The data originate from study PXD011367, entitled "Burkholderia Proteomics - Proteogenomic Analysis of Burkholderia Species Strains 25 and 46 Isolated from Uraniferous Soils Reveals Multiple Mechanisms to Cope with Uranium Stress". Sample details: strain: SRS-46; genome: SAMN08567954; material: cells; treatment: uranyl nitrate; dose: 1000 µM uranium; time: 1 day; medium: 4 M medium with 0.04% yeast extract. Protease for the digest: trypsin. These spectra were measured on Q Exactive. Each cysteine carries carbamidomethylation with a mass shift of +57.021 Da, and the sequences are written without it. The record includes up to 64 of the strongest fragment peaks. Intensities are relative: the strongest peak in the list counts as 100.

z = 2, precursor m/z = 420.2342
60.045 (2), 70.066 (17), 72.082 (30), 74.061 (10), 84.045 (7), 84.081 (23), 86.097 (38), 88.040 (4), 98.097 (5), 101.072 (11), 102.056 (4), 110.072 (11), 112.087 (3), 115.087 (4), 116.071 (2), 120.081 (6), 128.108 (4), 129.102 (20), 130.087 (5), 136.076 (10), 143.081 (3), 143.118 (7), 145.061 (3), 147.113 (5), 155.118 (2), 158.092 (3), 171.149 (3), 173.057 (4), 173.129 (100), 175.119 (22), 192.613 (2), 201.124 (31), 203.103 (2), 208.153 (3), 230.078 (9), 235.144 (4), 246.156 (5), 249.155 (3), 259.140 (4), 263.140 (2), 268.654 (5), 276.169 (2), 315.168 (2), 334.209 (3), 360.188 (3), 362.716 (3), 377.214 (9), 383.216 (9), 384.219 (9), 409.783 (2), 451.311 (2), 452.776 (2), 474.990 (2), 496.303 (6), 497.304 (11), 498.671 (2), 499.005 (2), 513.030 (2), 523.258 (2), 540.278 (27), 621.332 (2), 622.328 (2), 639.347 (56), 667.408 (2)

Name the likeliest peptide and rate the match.
TVVYTTR (very high)

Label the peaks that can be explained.
- 175.119: y1+
- 276.169: y2+
- 377.214: y3+
- 540.278: y4+
- 639.347: y5+
- 201.124: b2+
- 158.092: y1-NH3+
- 259.140: y2-NH3+
- 360.188: y3-NH3+
- 621.332: y5-H2O+
- 74.061: a1+
- 173.129: a2+
- 203.103: int TT
- 235.144: int VY-CO
- 263.140: int VY
- 72.082: V immonium
- 112.087: R-NH3 immonium
- 136.076: Y immonium

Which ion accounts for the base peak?
Identity of m/z 173.129: a2+ - the first 2 residues (TV), charge 1+, minus CO.

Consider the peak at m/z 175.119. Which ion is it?
At m/z 175.119: y1+, corresponding to the last residue (R), charge 1+.

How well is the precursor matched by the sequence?
The error is -1.2 ppm, given a calculated m/z of 420.2347.